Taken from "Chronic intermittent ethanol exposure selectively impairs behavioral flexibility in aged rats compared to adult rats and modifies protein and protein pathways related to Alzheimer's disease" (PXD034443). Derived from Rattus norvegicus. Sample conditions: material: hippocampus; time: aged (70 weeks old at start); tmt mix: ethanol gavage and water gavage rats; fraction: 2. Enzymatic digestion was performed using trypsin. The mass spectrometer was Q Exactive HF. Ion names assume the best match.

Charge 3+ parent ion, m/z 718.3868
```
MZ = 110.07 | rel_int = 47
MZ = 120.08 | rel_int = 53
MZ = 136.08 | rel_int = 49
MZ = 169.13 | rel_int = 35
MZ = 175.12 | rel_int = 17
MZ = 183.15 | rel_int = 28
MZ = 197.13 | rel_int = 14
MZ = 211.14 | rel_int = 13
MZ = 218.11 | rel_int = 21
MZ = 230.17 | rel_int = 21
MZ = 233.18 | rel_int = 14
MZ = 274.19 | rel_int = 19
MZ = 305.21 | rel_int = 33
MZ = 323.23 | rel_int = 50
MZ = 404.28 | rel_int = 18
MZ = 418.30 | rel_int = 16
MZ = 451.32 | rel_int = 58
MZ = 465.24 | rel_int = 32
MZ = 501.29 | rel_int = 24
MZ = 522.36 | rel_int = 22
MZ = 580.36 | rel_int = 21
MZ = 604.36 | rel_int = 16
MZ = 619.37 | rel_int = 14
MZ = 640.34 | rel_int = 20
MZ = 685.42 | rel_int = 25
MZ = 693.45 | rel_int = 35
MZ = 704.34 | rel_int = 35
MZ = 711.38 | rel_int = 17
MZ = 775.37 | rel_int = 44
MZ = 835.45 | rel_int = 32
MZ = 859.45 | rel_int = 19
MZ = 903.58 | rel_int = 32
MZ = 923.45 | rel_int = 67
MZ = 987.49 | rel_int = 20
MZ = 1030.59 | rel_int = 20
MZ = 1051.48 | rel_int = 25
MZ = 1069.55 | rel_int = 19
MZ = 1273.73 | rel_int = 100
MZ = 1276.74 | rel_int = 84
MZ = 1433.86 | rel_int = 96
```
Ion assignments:
136.08,imm Y
305.21,intact tag
418.30,b1
451.32,y1
522.36,y2
685.42,y3
859.45,b5-64
923.45,b5
Candidates, best first:
1. [TMTpro]-LM[Oxidation]NEDPVYSVYAK[TMTpro]: highly likely, 90%
PTMs: a TMTpro tag on the N-terminus, oxidation on M2 and a TMTpro tag on K13
Calculated mass: 2152.1371 Da
Precursor mass error: +0.7 ppm
Share of listed intensity explained: 22%
Protein match: RCG55706 (Stam, A0A0G2K9W6)
Residues: 376-388
Protein's organism: Rattus norvegicus
Neutral mass: 2152.139 Da
Residues whose order the peaks leave open: M2-D5, P6-V10